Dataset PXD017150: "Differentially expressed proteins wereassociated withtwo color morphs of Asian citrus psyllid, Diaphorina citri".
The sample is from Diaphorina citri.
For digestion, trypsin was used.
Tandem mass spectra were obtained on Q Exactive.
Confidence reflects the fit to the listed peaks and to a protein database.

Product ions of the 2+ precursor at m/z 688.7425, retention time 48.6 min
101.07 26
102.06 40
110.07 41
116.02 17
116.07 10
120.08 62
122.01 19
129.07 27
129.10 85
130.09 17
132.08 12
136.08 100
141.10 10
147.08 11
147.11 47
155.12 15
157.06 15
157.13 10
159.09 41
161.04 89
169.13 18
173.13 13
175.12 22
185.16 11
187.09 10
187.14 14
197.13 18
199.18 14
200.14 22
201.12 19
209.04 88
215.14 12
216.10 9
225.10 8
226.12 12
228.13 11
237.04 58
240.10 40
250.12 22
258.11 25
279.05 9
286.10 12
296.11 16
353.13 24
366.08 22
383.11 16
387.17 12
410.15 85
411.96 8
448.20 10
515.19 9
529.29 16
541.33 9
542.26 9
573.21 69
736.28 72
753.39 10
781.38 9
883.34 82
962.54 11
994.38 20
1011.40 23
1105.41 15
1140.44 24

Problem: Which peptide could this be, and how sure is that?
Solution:
  SC[+45.9877]EQFYYGGC[+45.9877]K	99%

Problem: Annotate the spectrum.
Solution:
m/z 101.07: immonium Q
m/z 102.06: immonium E
m/z 120.08: immonium F
m/z 129.10: y1-H2O
m/z 130.09: y1-NH3
m/z 136.08: immonium Y
m/z 147.11: y1
m/z 209.04: a2
m/z 237.04: b2
m/z 240.10: internal EQ-H2O
m/z 258.11: internal EQ
m/z 279.05: internal C[+45.9877]E
m/z 296.11: y2
m/z 353.13: y3
m/z 366.08: b3
m/z 410.15: y4
m/z 573.21: y5
m/z 736.28: y6
m/z 883.34: y7
m/z 994.38: y8-NH3
m/z 1011.40: y8
m/z 1140.44: y9

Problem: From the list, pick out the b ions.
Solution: b2 and b3.

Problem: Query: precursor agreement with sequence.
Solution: Using the theoretical m/z of 688.7425, one obtains an error of -0.1 ppm.